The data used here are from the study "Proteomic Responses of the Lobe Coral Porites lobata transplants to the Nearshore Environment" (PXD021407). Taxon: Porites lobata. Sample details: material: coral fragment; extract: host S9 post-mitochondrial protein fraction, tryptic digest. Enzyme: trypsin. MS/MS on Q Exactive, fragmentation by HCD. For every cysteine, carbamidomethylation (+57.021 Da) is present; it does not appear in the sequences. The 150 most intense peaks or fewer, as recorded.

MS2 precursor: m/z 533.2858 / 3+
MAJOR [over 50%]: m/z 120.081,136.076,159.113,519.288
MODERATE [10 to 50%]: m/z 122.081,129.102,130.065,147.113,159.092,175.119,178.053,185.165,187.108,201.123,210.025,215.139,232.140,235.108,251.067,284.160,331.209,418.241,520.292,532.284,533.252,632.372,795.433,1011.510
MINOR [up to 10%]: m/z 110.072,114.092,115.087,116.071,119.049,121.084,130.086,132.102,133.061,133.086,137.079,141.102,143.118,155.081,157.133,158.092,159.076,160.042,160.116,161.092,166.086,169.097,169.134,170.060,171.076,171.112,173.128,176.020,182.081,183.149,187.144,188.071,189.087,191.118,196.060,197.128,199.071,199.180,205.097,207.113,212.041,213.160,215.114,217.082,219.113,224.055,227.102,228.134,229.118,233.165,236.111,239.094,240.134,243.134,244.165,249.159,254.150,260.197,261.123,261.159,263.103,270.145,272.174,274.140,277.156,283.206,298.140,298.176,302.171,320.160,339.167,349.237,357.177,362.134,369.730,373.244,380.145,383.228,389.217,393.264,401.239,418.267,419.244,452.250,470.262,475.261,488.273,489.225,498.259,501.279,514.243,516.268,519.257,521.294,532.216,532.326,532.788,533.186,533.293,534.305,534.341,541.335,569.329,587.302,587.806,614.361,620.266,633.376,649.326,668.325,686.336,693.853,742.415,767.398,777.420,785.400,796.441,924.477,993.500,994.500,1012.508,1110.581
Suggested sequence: SVSTLVSEYLTSVGR (very high)
Elemental formula: C69H116N18O25
Error: -0.2 ppm
Protein: alpha-L-fucosidase (PLOB_00014814, A0ABN8NJZ6)
Measured neutral mass: 1596.836 Da
Residues whose order the peaks leave open: S1-V2, T4-L5
Identified fragments: [(175.119, "y1"), (232.140, "y2"), (331.209, "y3"), (418.241, "y4"), (519.288, "y5"), (632.372, "y6"), (795.433, "y7"), (924.477, "y8"), (1011.510, "y9"), (1110.581, "y10"), (187.108, "b2"), (274.140, "b3"), (488.273, "b5"), (158.092, "y1-NH3"), (215.114, "y2-NH3"), (501.279, "y5-H2O"), (614.361, "y6-H2O"), (777.420, "y7-H2O"), (389.217, "y7-H2O^2+"), (993.500, "y9-H2O"), (169.097, "b2-H2O"), (357.177, "b4-H2O"), (470.262, "b5-H2O"), (569.329, "b6-H2O"), (785.400, "b8-H2O"), (159.113, "a2"), (161.092, "internal-ST-CO"), (171.076, "internal-ST-H2O"), (185.165, "internal-LV-CO"), (187.144, "internal-TL-CO"), (189.087, "internal-ST"), (197.128, "internal-TL-H2O"), (199.071, "internal-SE-H2O"), (213.160, "internal-LV"), (215.139, "internal-TL"), (217.082, "internal-SE"), (249.159, "internal-YL-CO"), (277.156, "internal-YL"), (284.160, "internal-STL-H2O"), (302.171, "internal-STL"), (362.134, "internal-SEY-H2O"), (380.145, "internal-SEY"), (401.239, "internal-VSTL"), (136.076, "immonium Y"), (137.079, "immonium Y M+1"), (160.116, "a2 M+1"), (419.244, "y4 M+1"), (520.292, "y5 M+1"), (521.294, "y5 M+2"), (633.376, "y6 M+1"), (796.441, "y7 M+1"), (994.500, "y9-H2O M+1"), (1012.508, "y9 M+1")]